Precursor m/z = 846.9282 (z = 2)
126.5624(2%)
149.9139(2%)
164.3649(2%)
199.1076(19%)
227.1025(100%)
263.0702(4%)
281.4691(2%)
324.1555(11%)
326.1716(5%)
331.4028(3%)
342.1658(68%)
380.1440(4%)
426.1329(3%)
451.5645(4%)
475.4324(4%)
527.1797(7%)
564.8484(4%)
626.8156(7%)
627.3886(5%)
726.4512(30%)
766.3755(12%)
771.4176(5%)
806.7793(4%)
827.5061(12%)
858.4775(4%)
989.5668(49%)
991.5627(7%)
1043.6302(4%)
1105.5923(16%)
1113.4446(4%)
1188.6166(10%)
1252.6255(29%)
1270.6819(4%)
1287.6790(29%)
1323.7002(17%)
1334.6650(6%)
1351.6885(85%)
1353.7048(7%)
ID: KGINTLVTYDM[Oxidation]VPEP
Confidence in the match: probable, 90%
Also possible: n/a
Monoisotopic mass: 1691.8440 Da
Mass error: -1.3 ppm
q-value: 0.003
Protein: Cytochrome c oxidase subunit 5A, mitochondrial (COX5A, P20674)
Location: 72-86
Organism: Homo sapiens
Annotation:
y2-H2O 227.1025
b12 1351.6885
y3 342.1658
b7 726.4512
b11 1252.6255
a12 1323.7002
b10 1105.5923
b8 827.5061
y3-H2O 324.1555
b11^2+ 626.8156
internal TYDM[Oxidation] 527.1797
b12-NH3 1334.6650
b6 627.3886
internal VPE 326.1716
internal DM[Oxidation] 263.0702
internal TYD 380.1440
internal YDM[Oxidation] 426.1329

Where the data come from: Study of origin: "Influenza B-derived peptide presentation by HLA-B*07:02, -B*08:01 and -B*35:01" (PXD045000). The sample was sourced from Homo sapiens. Sample conditions: strain: C1R.B*07:02; material: B-lymphoblastoid cells; genotype: transfected with HLA-B*07:02; treatment: uninfected; extract: HLA class I peptides immunopurified with W6/32 antibody; fraction: pool 5. No digest: the peptides were measured without adding a protease. Analysis was carried out on Q Exactive.